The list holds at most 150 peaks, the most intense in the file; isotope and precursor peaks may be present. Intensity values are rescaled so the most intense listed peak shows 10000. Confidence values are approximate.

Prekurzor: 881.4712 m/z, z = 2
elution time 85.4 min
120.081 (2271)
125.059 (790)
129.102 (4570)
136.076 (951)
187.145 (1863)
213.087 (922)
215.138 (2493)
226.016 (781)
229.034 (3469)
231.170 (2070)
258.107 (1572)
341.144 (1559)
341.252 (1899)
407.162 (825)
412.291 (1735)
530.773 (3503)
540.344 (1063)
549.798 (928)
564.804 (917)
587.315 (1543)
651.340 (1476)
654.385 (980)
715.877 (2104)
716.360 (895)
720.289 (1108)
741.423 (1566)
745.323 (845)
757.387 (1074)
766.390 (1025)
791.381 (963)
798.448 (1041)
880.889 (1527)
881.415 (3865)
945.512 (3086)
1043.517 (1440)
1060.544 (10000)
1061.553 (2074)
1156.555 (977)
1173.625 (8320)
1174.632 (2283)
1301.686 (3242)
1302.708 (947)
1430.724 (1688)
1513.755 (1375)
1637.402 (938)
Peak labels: Imm-F (120.081), TL-28 internal (187.145), TL internal (215.138), y2 (231.170), QE internal (258.107), b3 (341.252), b4 (412.291), b10^2 (530.773), b5 (540.344), b11^2 (587.315), b12^2 (651.340), b6 (654.385), b13^2 (715.877), b7 (741.423), b14-18^2 (757.387), b14^2 (766.390), b8 (798.448), b9 (945.512), b10-17 (1043.517), b10 (1060.544), b10 M+1 (1061.553), b11 (1173.625), b11 M+1 (1174.632), b12 (1301.686), b13 (1430.724), b14-18 (1513.755)
Top hit: KVLAQNSGFDLQETLV
Conf.: very high
Elemental formula: C78H128N20O26; Calculated monoisotopic mass: 1760.9309 Da; Matched intensity: 69%; Bonds covered: 12 of 15; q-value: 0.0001; Source protein: T-complex protein 1 subunit zeta (CCT6A, P40227); Position in protein: 449-464; Species: Homo sapiens; Observed mass: 1760.928 Da; Order not fixed by the main ion series: K1-L3, L15-V16

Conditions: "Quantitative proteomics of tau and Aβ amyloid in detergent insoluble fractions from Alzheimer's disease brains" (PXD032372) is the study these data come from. The sample material stems from Homo sapiens. Digest: Lys-N. The mass spectrometer used was Orbitrap Eclipse, with HCD as the fragmentation method.